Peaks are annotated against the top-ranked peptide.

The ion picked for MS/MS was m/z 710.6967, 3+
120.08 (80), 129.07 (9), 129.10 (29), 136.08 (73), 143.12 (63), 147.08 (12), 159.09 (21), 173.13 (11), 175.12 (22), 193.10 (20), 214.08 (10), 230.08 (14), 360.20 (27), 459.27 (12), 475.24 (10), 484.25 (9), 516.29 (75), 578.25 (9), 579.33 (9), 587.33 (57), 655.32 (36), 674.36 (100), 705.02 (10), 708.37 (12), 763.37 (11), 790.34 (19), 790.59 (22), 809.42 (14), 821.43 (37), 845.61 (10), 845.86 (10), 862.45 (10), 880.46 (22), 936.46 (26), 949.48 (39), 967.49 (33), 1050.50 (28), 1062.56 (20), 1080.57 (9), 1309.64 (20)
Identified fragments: 120.08 is imm. F; 129.07 is int. AG; 143.12 is a1; 175.12 is y1; 230.08 is int. ND; 360.20 is y3; 459.27 is y4; 475.24 is b9-H2O 2+; 484.25 is b9 2+; 516.29 is y5; 579.33 is b5; 587.33 is y6; 655.32 is b12 2+; 674.36 is y7; 705.02 is parent-NH3 3+; 708.37 is b6; 763.37 is b14-H2O 2+; 809.42 is b7; 821.43 is y8; 862.45 is b8-H2O; 880.46 is b8; 936.46 is y9; 949.48 is b9-H2O; 967.49 is b9; 1050.50 is y10; 1062.56 is b10-H2O; 1080.57 is b10; 1309.64 is b12
Proposed peptides:
1) [Carbamidomethyl]-LTGLHETASINDFSAGVANR (confidence 0.45)
2) LTGLH[Carbamidomethyl]ETASINDFSAGVANR (confidence 0.20)
The doubt is over which residue is modified.
Observed mass: 2129.068 Da

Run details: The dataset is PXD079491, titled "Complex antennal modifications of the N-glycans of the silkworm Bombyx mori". The sample was taken from Bombyx mori. Sample conditions: extract: HILIC glycopeptide enrichment, trypsin in-solution digest. Proteins were subjected to digestion with trypsin. Spectra from Q Exactive HF, fragmentation method HCD.